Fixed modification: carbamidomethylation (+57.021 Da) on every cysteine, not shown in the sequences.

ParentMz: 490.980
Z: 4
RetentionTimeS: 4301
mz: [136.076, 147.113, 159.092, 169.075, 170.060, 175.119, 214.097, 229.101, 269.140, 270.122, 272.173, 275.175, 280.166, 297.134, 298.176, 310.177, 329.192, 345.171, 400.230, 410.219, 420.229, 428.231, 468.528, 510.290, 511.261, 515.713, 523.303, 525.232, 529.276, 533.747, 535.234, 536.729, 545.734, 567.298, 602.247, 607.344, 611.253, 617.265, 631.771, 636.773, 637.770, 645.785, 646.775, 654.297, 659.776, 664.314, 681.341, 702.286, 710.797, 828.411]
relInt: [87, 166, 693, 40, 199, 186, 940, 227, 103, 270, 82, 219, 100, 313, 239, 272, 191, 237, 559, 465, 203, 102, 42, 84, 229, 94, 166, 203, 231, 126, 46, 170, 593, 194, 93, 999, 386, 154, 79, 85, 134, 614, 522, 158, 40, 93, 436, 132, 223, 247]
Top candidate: QWLIQAMGGAPSGPEAGPR, carrying a calcium ion in place of two protons (+37.947 Da) at an undetermined site
Estimated confidence: 90%
Also possible: none
Neutral mass: 1959.891 Da
Peak identities: imm(W) (159.09); y1 (175.12); y2 (272.17); b2-H2O (297.13); y3 (329.19); y4 (400.23); b3-H2O (410.22); b3 (428.23); b4-H2O (523.30); y12-H2O(2+) (536.73); y12(2+) (545.73); y13-H2O(2+) (602.25); y13(2+) (611.25); y14-H2O(2+) (637.77); y14(2+) (646.78); y15-NH3(2+) (702.29); y15(2+) (710.80)

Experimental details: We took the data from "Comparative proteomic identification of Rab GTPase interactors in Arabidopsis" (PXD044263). Sample organism: Arabidopsis thaliana. Liquid-grown seedling roots treated with NAA; DTSSP crosslinking, microsome solubilisation in CHAPS, anti-GFP magnetic bead co-IP; short SDS-PAGE, in-gel trypsin digestion; C18 nanoLC 60 min gradient, Q Exactive HF, top-12 HCD. The sample: strain: Col-0; material: roots; treatment: naphthyl acetic acid; dose: 5 µM; time: 3 days after treatment (17 days growth); medium: 0.3x Murashige and Skoog, 1% sucrose, liquid; extract: anti-GFP co-immunoprecipitation of crosslinked microsomes. Digestion enzyme: trypsin.